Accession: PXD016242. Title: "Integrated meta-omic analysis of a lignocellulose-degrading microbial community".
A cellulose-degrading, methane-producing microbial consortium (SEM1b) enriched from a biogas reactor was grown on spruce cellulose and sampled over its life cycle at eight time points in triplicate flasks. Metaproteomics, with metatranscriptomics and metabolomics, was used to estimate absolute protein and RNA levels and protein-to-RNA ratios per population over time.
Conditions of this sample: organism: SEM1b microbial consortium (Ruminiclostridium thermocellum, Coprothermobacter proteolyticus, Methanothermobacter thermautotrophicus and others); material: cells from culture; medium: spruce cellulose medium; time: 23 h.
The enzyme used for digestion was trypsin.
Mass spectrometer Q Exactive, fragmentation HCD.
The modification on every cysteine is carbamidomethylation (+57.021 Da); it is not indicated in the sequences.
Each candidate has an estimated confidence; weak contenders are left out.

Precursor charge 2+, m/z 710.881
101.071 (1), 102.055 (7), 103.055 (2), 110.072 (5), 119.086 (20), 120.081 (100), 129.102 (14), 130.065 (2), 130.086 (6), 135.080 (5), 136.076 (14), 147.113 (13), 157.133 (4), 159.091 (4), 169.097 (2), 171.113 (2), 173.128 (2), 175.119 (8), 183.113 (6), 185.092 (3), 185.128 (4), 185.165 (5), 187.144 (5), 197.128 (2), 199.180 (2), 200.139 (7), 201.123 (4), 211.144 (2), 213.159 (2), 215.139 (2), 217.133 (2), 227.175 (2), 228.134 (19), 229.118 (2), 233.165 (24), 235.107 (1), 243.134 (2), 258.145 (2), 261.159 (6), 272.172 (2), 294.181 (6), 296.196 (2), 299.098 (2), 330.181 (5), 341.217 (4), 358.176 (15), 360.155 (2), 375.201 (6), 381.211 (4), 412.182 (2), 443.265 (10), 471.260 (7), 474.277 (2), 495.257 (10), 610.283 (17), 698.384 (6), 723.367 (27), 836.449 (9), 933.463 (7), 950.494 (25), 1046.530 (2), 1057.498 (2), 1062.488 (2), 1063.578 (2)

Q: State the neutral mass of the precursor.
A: Evaluating 2 × (m/z − 1.00728) gives 1419.747 Da.

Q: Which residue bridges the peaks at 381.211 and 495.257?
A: Gap of 114.046 observed, consistent with residue mass 114.043 for asparagine (N).

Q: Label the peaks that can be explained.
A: 101.071 (immonium Q); 120.081 (immonium F); 129.102 (y1-H2O); 130.086 (y1-NH3); 147.113 (y1); 183.113 (a2); 199.180 (int(II-CO)); 200.139 (int(IN-CO)); 201.123 (int(ID-CO)); 227.175 (int(II)); 228.134 (int(IN)); 229.118 (int(ID)); 233.165 (int(FI-CO)); 235.107 (int(SF)); 261.159 (int(FI)); 294.181 (y2); 330.181 (a3); 341.217 (int(INI)); 358.176 (b3); 375.201 (int(FIN)); 381.211 (y3); 443.265 (a4); 471.260 (b4); 495.257 (y4); 610.283 (y5); 698.384 (b6); 723.367 (y6); 836.449 (y7); 933.463 (y8-NH3); 950.494 (y8); 1063.578 (y9)

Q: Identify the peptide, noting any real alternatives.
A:
1. [-17.0265]-QVFINIIDNSFK | almost certain, 99%

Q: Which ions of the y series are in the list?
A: y1, y2, y3, y4, y5, y6, y7, y8 and y9.

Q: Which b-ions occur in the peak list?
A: b3, b4 and b6.

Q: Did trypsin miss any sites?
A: Missed cleavages: none.